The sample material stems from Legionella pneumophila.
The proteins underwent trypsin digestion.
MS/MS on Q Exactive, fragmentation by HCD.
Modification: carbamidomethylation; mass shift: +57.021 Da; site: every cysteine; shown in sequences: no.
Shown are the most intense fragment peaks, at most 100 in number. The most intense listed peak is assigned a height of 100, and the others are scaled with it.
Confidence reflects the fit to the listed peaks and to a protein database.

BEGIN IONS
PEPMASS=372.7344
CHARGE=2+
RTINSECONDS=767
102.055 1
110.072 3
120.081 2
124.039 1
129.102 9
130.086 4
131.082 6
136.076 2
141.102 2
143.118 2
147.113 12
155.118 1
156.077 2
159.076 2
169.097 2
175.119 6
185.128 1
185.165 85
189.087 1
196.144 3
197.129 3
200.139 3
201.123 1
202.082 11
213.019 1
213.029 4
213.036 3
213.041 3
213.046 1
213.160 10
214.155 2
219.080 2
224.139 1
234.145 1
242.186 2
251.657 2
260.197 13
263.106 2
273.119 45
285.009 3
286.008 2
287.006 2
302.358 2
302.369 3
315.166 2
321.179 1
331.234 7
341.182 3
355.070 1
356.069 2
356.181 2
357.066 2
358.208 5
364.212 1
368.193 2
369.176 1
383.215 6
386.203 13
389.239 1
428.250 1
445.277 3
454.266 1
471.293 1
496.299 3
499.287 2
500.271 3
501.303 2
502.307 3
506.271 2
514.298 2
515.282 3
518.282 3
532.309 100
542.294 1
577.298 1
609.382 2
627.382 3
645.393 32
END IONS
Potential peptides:
#1 VISNALK (confident)
Modified residues: none
Theoretical neutral mass: 743.4541 Da
Error: +0.1 ppm
Precursor neutral mass: 743.454 Da
Interpreted peaks:
y(1)	147.113
y(2)	260.197
y(3)	331.234
y(4)	445.277
y(5)	532.309
y(6)	645.393
b(2)	213.160
y(1)-H2O	129.102
y(1)-NH3	130.086
y(2)-H2O	242.186
y(4)-NH3	428.250
y(5)-H2O	514.298
y(5)-NH3	515.282
y(6)-H2O	627.382
a(2)	185.165
int. AL	185.128
int. IS	201.123
int. SN	202.082
int. SNA	273.119
int. ISN	315.166
int. ISNA	386.203